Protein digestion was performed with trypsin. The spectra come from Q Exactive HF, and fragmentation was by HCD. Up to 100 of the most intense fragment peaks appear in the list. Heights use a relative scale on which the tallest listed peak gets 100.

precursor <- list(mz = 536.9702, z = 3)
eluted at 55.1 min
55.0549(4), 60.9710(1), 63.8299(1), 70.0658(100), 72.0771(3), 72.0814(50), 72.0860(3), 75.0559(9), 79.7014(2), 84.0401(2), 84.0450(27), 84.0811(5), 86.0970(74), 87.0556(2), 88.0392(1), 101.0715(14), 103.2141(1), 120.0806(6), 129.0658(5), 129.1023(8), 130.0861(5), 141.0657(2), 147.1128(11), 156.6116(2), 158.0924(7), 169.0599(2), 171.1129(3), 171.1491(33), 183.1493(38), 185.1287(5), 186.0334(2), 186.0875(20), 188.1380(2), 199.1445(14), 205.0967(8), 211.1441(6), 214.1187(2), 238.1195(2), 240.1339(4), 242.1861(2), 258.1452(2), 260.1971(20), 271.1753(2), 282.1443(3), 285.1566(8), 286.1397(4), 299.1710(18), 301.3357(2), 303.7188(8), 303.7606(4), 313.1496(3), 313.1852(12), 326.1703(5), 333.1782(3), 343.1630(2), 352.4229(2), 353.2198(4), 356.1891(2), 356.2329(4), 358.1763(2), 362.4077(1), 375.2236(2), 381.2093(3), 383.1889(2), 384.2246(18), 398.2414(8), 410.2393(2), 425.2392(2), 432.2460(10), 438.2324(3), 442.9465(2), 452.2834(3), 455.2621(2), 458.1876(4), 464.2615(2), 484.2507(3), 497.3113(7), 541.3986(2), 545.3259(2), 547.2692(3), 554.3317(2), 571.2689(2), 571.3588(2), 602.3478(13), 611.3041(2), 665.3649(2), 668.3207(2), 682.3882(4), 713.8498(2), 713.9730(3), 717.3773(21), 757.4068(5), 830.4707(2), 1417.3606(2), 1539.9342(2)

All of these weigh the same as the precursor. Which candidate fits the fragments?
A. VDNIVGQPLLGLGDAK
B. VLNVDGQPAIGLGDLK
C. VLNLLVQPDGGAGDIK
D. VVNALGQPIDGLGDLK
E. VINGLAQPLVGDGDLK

Candidate D.

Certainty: 99%
Interpreted peaks:
ion	m/z
Imm-P	70.0658
Imm-V	72.0814
Imm-Q-NH3	84.0450
Imm-K-NH3	84.0811
Imm-L/I	86.0970
Imm-N	87.0556
Imm-D	88.0392
Imm-Q	101.0715
y1-H2O	129.1023
y1-NH3	130.0861
y1	147.1128
internal-NA-CO	158.0924
internal-LG	171.1129
a2	171.1491
internal-PI-CO	183.1493
internal-AL	185.1287
internal-NA	186.0875
b2	199.1445
internal-PI	211.1441
internal-VN	214.1187
y2-H2O	242.1861
y2	260.1971
internal-VNA	285.1566
internal-IDG	286.1397
internal-NAL	299.1710
b3	313.1852
internal-PID	326.1703
internal-DGLG	343.1630
y3	375.2236
b4	384.2246
internal-VNAL	398.2414
y4	432.2460
y9++	464.2615
b5	497.3113
y5	545.3259
b6	554.3317
y6	602.3478
b7-NH3	665.3649
b7	682.3882
y7	717.3773
y8	830.4707